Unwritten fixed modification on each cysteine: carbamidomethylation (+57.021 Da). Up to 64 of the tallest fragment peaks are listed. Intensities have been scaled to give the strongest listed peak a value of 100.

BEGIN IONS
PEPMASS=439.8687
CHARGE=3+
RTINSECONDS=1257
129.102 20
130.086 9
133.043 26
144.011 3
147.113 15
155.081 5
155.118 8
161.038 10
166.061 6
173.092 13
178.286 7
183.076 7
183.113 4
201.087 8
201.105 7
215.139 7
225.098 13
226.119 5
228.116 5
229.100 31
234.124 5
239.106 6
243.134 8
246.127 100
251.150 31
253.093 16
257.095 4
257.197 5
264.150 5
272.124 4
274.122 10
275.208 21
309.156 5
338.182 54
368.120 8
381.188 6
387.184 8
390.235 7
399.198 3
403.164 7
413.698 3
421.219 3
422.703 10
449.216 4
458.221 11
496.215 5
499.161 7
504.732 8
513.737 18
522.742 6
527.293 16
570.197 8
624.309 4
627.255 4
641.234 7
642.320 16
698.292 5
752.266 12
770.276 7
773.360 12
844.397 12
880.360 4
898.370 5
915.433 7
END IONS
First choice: CLEAAMDHDKK, 0.99
Modified residues: only the fixed ones; Molecular formula: C53H88N16O19S2; Monoisotopic mass: 1316.5853 Da; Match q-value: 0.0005; Precursor neutral mass: 1316.584 Da; Residues the ladder does not order: C1-L2
Peak assignments: a2 at 246.127 | a1 at 133.043 | y2 at 275.208 | y1-H2O at 129.102 | y9-H2O++ at 513.737 | y4 at 527.293 | y5 at 642.320 | int. DH at 253.093 | y1 at 147.113 | int. DH-CO at 225.098 | int. EA-CO at 173.092 | y6 at 773.360 | y7 at 844.397 | y8++ at 458.221 | b2 at 274.122 | y7++ at 422.703 | y1-NH3 at 130.086 | int. EA at 201.087 | y6++ at 387.184 | int. LE at 243.134 | int. DHD at 368.120 | int. LE-CO at 215.139 | y3 at 390.235 | b3 at 403.164 | y8 at 915.433 | int. EA-H2O at 183.076 | int. MDHD at 499.161 | y9++ at 522.742 | int. HDK at 381.188 | y2-H2O at 257.197 | y4++ at 264.150 | int. DHDK at 496.215 | y8-H2O++ at 449.216 | int. EAA at 272.124 | y5-H2O at 624.309 | y7-H2O++ at 413.698

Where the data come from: Derived from Escherichia coli. Experimental condition: run type: fraction series; strain: K12; material: affinity pull-down eluate from cell lysate; genotype: SPA-tagged rpoB; treatment: anti-FLAG pull-down, bait RpoB; extract: sulfo-SDA crosslinked tryptic peptides, peptide size exclusion fraction; fraction: SEC fraction 11. The digestion used trypsin. For these measurements the instrument was Orbitrap Fusion Lumos.